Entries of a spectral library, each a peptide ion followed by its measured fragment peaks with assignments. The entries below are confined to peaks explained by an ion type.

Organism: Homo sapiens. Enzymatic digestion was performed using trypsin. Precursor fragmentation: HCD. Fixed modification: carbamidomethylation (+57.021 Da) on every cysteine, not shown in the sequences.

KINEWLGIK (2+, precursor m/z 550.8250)
peak_mz=129.102 | i=100 | id=y1-18
peak_mz=130.086 | i=21 | id=y1-17
peak_mz=147.112 | i=29 | id=y1
peak_mz=159.091 | i=7 | id=immonium W
peak_mz=224.175 | i=7 | id=b2-18
peak_mz=225.158 | i=4 | id=b2-17
peak_mz=242.185 | i=5 | id=b2
peak_mz=244.093 | i=5 | id=NE internal
peak_mz=260.196 | i=6 | id=y2
peak_mz=317.217 | i=31 | id=y3
peak_mz=430.170 | i=17 | id=NEW internal
peak_mz=430.301 | i=20 | id=y4
peak_mz=485.271 | i=2 | id=b4
peak_mz=542.312 | i=14 | id=parent-17^2
peak_mz=542.814 | i=18 | id=parent-17^2 iso1
peak_mz=543.256 | i=7 | id=INEW internal
peak_mz=616.381 | i=20 | id=y5
peak_mz=671.349 | i=5 | id=b5
peak_mz=824.432 | i=6 | id=b7-17
peak_mz=841.454 | i=17 | id=b7
peak_mz=859.464 | i=67 | id=y7
peak_mz=954.533 | i=7 | id=b8
peak_mz=972.547 | i=37 | id=y8
Assignment confidence: 0.99

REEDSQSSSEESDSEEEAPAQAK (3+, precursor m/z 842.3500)
peak_mz=147.112 | i=5 | id=y1
peak_mz=218.149 | i=11 | id=y2
peak_mz=346.210 | i=8 | id=y3
peak_mz=368.189 | i=10 | id=APAQ internal
peak_mz=415.192 | i=8 | id=b3
peak_mz=514.300 | i=100 | id=y5
peak_mz=530.224 | i=14 | id=b4
peak_mz=585.335 | i=39 | id=y6
peak_mz=714.377 | i=30 | id=y7
peak_mz=745.309 | i=36 | id=b6
peak_mz=832.338 | i=12 | id=b7
peak_mz=1006.407 | i=13 | id=b9
peak_mz=1059.485 | i=16 | id=y10
peak_mz=1135.450 | i=35 | id=b10
peak_mz=1261.548 | i=14 | id=y12
Assignment confidence: 0.99